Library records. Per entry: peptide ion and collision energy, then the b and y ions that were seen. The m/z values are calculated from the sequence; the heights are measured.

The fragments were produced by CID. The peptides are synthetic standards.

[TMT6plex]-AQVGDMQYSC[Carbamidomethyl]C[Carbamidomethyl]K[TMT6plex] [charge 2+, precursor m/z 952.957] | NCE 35
301.2073 / 9 (b1); 376.2757 / 8 (y1)
429.2659 / 29 (b2); 528.3343 / 16 (b3)
536.3064 / 10 (y2); 537.7491 / 2 (y6^2)
585.3558 / 8 (b4); 603.2693 / 3 (y7^2)
696.3370 / 15 (y3); 700.3827 / 94 (b5)
783.3691 / 32 (y4); 831.4232 / 12 (b6)
959.4818 / 20 (b7); 1074.4910 / 15 (y6)
1122.5452 / 15 (b8); 1205.5315 / 100 (y7)
1209.5771 / 7 (b9); 1320.5583 / 10 (y8)
1369.6078 / 3 (b10); 1377.5798 / 44 (y9)
1476.6483 / 18 (y10); 1529.6384 / 4 (b11)
1604.7069 / 7 (y11)

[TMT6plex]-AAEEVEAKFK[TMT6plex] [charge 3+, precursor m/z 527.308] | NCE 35
301.2073 / 2 (b1); 326.2232 / 19 (y3^2)
361.7418 / 59 (y4^2); 372.2444 / 4 (b2)
376.2757 / 75 (y1); 426.2631 / 6 (y5^2)
475.7972 / 34 (y6^2); 501.2870 / 17 (b3)
523.3442 / 100 (y2); 540.3185 / 7 (y7^2)
602.8242 / 19 (b9^2); 604.8398 / 4 (y8^2)
630.3297 / 68 (b4); 640.3584 / 3 (y9^2)
651.4391 / 42 (y3); 722.4763 / 15 (y4)
729.3980 / 38 (b5); 851.5188 / 4 (y5)
858.4406 / 67 (b6); 929.4777 / 57 (b7)
1057.5728 / 3 (b8)

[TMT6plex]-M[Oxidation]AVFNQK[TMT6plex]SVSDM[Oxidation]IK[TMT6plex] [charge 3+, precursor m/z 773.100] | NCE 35
636.3952 / 100 (y3); 740.4233 / 100 (b9^2)
841.4528 / 100 (b11^2); 971.5126 / 50 (b13^2)

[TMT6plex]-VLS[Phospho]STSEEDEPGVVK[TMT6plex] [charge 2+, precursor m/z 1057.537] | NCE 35
329.2386 / 5 (b1); 376.2757 / 55 (y1)
442.3227 / 14 (b2); 475.3441 / 19 (y2)
486.7818 / 5 (y7^2); 551.3031 / 1 (y8^2)
574.4125 / 5 (y3); 609.3210 / 3 (b3)
615.8244 / 3 (y9^2); 631.4340 / 8 (y4)
659.3404 / 9 (y10^2); 696.3531 / 6 (b4)
728.4868 / 71 (y5); 753.3802 / 7 (y12^2)
797.4008 / 6 (b5); 836.8795 / 12 (y13^2)
857.5294 / 66 (y6); 884.4328 / 14 (b6)
893.4214 / 9 (y14^2); 972.5563 / 55 (y7)
1013.4754 / 100 (b7); 1101.5989 / 20 (y8)
1142.5179 / 17 (b8); 1230.6415 / 12 (y9)
1257.5449 / 33 (b9); 1317.6736 / 11 (y10)
1386.5875 / 27 (b10); 1418.7212 / 9 (y11)
1483.6403 / 3 (b11); 1505.7533 / 18 (y12)
1540.6617 / 2 (b12); 1639.7301 / 7 (b13)
1672.7516 / 3 (y13); 1738.7986 / 12 (b14)
1785.8357 / 3 (y14)

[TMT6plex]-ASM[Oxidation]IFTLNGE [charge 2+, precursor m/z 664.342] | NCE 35
301.2073 / 54 (b1); 319.1248 / 29 (y3)
432.2089 / 17 (y4); 533.2566 / 63 (y5)
535.2748 / 17 (b3); 648.3588 / 54 (b4)
680.3250 / 21 (y6); 793.4091 / 8 (y7)
795.4272 / 100 (b5); 896.4749 / 83 (b6)
1009.5590 / 79 (b7); 1123.6019 / 8 (b8)

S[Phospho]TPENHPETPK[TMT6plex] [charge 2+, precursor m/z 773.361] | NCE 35
269.0533 / 1 (b2); 376.2757 / 7 (y1)
400.7394 / 5 (y5^2); 469.2689 / 5 (y6^2)
473.3285 / 22 (y2); 526.2903 / 16 (y7^2)
537.2004 / 2 (b9^2); 574.3762 / 10 (y3)
585.7268 / 10 (b10^2); 590.8116 / 4 (y8^2)
609.1916 / 3 (b5); 639.3380 / 100 (y9^2)
689.8618 / 52 (y10^2); 703.4188 / 77 (y4)
746.2505 / 21 (b6); 800.4716 / 62 (y5)
937.5305 / 5 (y6); 972.3459 / 3 (b8)
1051.5734 / 4 (y7); 1073.3936 / 3 (b9)
1180.6160 / 3 (y8)

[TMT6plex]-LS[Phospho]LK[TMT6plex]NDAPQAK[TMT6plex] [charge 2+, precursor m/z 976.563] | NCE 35
343.2543 / 3 (b1); 376.2757 / 9 (y1)
447.3128 / 6 (y2); 510.2526 / 1 (b2)
575.3714 / 2 (y3); 665.3982 / 1 (y8^2)
672.4242 / 28 (y4); 721.9402 / 6 (y9^2)
743.4613 / 100 (y5); 788.9286 / 33 (b10^2)
805.4394 / 2 (y10^2); 858.4882 / 7 (y6)
980.5946 / 1 (b4); 1094.6376 / 3 (b5)
1209.6644 / 36 (b6); 1280.7015 / 8 (b7)
1329.7891 / 6 (y8); 1442.8732 / 7 (y9)
1505.8129 / 2 (b9); 1576.8500 / 2 (b10)
1609.8715 / 1 (y10)

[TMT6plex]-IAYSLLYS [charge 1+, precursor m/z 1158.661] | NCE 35
343.2543 / 2 (b1); 414.2914 / 7 (b2)
577.3547 / 12 (b3); 664.3867 / 20 (b4)
777.4708 / 44 (b5); 890.5549 / 100 (b6)
1053.6182 / 78 (b7)

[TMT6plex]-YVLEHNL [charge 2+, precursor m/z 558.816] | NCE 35
246.1448 / 6 (y2); 383.2037 / 13 (y3)
393.2336 / 2 (b1); 436.2474 / 100 (b5^2)
492.3019 / 11 (b2); 493.2689 / 96 (b6^2)
512.2463 / 4 (y4); 605.3860 / 11 (b3)
734.4286 / 64 (b4); 871.4875 / 25 (b5)

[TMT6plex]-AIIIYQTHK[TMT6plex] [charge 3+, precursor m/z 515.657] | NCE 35
257.1710 / 37 (y2^2); 301.2073 / 3 (b1)
307.6948 / 19 (y3^2); 371.7241 / 3 (y4^2)
376.2757 / 76 (y1); 414.2914 / 10 (b2)
453.2558 / 21 (y5^2); 527.3754 / 33 (b3)
566.3398 / 2 (y7^2); 585.3477 / 15 (b8^2)
614.3823 / 54 (y3); 622.8818 / 4 (y8^2)
640.4595 / 100 (b4); 742.4409 / 9 (y4)
803.5228 / 28 (b5); 905.5042 / 3 (y5)
931.5814 / 15 (b6); 1032.6292 / 13 (b7)

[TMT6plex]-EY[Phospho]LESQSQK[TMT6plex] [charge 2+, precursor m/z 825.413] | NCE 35
359.2128 / 30 (b1); 360.2161 / 4 (y4^2)
376.2757 / 59 (y1); 403.7321 / 1 (y5^2)
468.2534 / 1 (y6^2); 504.3343 / 19 (y2)
591.3663 / 57 (y3); 602.2424 / 26 (b2)
646.3102 / 4 (y8^2); 715.3265 / 40 (b3)
719.4249 / 27 (y4); 806.4570 / 100 (y5)
844.3691 / 67 (b4); 931.4011 / 9 (b5)
935.4995 / 33 (y6); 1048.5836 / 31 (y7)
1059.4597 / 27 (b6); 1146.4917 / 7 (b7)
1274.5503 / 26 (b8); 1291.6133 / 23 (y8)

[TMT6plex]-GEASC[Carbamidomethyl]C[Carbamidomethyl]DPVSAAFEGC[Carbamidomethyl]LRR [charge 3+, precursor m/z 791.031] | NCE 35
331.2201 / 4 (y2); 416.2343 / 3 (b2)
487.2714 / 4 (b3); 540.2744 / 1 (y9^2)
574.3034 / 3 (b4); 583.7904 / 2 (y10^2)
661.3563 / 4 (y5); 681.8510 / 100 (y12^2)
734.3340 / 3 (b5); 739.3644 / 1 (y13^2)
894.3647 / 3 (b6); 937.4672 / 2 (y7)
942.9111 / 2 (y16^2); 978.4297 / 4 (y17^2)
1008.5043 / 4 (y8); 1009.3917 / 70 (b7)
1098.9873 / 9 (b18^2); 1106.4445 / 3 (b8)
1205.5128 / 2 (b9); 1362.6947 / 2 (y12)
1363.5819 / 1 (b11); 1710.7301 / 1 (b14)